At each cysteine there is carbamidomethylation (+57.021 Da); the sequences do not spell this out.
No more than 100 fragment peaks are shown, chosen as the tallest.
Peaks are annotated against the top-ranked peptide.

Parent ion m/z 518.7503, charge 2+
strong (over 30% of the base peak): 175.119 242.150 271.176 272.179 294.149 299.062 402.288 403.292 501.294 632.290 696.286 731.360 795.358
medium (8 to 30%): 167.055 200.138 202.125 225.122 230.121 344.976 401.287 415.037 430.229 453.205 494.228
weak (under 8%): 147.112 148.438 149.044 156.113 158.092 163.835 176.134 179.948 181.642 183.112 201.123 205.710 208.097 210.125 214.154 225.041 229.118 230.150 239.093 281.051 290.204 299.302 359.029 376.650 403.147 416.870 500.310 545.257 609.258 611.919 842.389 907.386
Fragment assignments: {"147.112": "y1", "214.154": "a2", "225.122": "b2-NH3", "230.150": "y2-CH4SO", "242.150": "b2", "294.149": "y2", "403.147": "internal-SDAE", "430.229": "y4-CH4SO", "453.205": "y8-H2O^2+", "494.228": "y4", "545.257": "y5-CH4SO", "609.258": "y5", "632.290": "y6-CH4SO", "696.286": "y6", "731.360": "y7-CH4SO", "795.358": "y7"}
Best match: IQVSDAEM(ox)K
How sure: 0.99
Modifications: oxidation on M8 | Precursor mass error: -4.4 ppm | Matched intensity: 41% | Backbone bonds with an ion: 6 of 8 | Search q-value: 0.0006 | From protein: peptidylprolyl isomerase (B9G79_00065, A0A1Z3N3N2) | Location: 106-114 | Organism: Bdellovibrio bacteriovorus | Neutral mass: 1035.486 Da

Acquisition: Conditions of this sample: organism: Bdellovibrio bacteriovorus; material: cells; extract: whole cell extract; method: Q Exactive, HCD, 120 min gradient. The proteins underwent trypsin digestion. Tandem mass spectra were obtained by HCD.